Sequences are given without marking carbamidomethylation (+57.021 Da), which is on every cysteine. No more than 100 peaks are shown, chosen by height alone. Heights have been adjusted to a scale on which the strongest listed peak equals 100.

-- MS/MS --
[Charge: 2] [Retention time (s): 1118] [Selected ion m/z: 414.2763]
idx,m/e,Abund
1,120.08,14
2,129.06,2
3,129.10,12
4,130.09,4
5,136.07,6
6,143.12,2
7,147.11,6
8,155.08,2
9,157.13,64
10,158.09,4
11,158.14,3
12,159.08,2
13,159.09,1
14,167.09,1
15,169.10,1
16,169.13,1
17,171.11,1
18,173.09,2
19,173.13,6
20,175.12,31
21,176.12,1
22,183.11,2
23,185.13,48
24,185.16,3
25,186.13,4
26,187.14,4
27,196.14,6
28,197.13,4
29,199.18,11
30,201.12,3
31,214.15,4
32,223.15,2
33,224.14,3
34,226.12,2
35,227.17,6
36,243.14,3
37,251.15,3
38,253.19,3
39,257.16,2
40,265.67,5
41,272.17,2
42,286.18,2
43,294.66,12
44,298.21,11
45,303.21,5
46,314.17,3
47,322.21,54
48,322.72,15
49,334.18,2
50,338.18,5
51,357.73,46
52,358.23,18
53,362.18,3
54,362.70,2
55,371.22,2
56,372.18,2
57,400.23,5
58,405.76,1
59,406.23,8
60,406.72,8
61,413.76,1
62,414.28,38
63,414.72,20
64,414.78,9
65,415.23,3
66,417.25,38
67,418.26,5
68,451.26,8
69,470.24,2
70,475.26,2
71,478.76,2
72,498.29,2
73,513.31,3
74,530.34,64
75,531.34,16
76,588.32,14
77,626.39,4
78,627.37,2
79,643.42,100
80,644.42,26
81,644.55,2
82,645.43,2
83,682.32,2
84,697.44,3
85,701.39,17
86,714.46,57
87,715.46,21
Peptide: LALINKR - 0.99
Modifications: none; Calculated mass: 826.5389 Da; Explained intensity: 71%; Neutral mass: 826.538 Da; Order not fixed by the main ion series: none
Assigned peaks: a2 at 157.13 | y1-17 at 158.09 | a2 13C at 158.14 | y1 at 175.12 | y1 13C at 176.12 | b2 at 185.13 | b2 13C at 186.13 | internal-LI-28 at 199.18 | internal-LI at 227.17 | internal-NK at 243.14 | y4-17(2+) at 257.16 | y4(2+) at 265.67 | y2-17 at 286.18 | b3 at 298.21 | y2 at 303.21 | y5(2+) at 322.21 | y5(2+) 13C at 322.72 | y6(2+) at 357.73 | y6(2+) 13C at 358.23 | y3-17 at 400.23 | precursor-17(2+) at 405.76 | y3 at 417.25 | y3 13C at 418.26 | y4-17 at 513.31 | y4 at 530.34 | y4 13C at 531.34 | y5-17 at 626.39 | y5 at 643.42 | y5 13C at 644.42 | y5 13C2 at 645.43 | y6-17 at 697.44 | y6 at 714.46 | y6 13C at 715.46

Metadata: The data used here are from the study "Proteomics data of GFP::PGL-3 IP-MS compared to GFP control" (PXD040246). Sample: Caenorhabditis elegans. Sample details: material: embryos; treatment: heat stress (26 °C); extract: GFP-Trap immunoprecipitation. For digestion, trypsin was used. Setup: Orbitrap Exploris 480, HCD.